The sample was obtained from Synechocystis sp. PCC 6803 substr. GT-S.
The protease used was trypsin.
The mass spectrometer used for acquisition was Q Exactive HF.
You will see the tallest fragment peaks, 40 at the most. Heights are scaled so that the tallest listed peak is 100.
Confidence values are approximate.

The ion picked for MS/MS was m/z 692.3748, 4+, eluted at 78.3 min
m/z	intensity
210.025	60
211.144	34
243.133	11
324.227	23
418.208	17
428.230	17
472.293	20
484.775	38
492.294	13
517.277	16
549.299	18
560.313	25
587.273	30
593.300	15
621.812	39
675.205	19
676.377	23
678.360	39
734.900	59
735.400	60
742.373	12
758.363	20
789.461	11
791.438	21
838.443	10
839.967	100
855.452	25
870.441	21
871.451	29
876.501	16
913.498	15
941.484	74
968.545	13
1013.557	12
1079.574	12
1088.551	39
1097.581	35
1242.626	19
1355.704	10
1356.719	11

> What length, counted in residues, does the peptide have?
Residue count: 27.

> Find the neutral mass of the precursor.
From (m/z − 1.00728) × 4 we get 2765.470 Da.

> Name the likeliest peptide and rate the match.
GIAHIFSSGAFPIILGGDHSIGFPTVR [very high]

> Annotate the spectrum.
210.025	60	?
211.144	34	internal PI
243.133	11	?
324.227	23	internal PII
418.208	17	?
428.230	17	?
472.293	20	y4
484.775	38	?
492.294	13	b5
517.277	16	?
549.299	18	?
560.313	25	y16(3+)
587.273	30	?
593.300	15	b12(2+)
621.812	39	y12(2+)
675.205	19	?
676.377	23	y6
678.360	39	y13(2+)
734.900	59	y14(2+)
735.400	60	y14(2+) isotope
742.373	12	?
758.363	20	?
789.461	11	y7
791.438	21	b16(2+)
838.443	10	?
839.967	100	y16(2+)
855.452	25	?
870.441	21	b9
871.451	29	?
876.501	16	y8
913.498	15	y17(2+)
941.484	74	b10
968.545	13	y19-18(2+)
1013.557	12	y9
1079.574	12	?
1088.551	39	b11
1097.581	35	?
1242.626	19	y12
1355.704	10	y13
1356.719	11	y13 isotope

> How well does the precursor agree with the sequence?
We calculate m/z 692.3736, so the error is +1.7 ppm.

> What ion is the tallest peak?
m/z 839.967 is identified as y16(2+), representing the last 16 residues (PIILGGDHSIGFPTVR), charge 2+.

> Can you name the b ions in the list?
b5, b9, b10, b11, b12 and b16.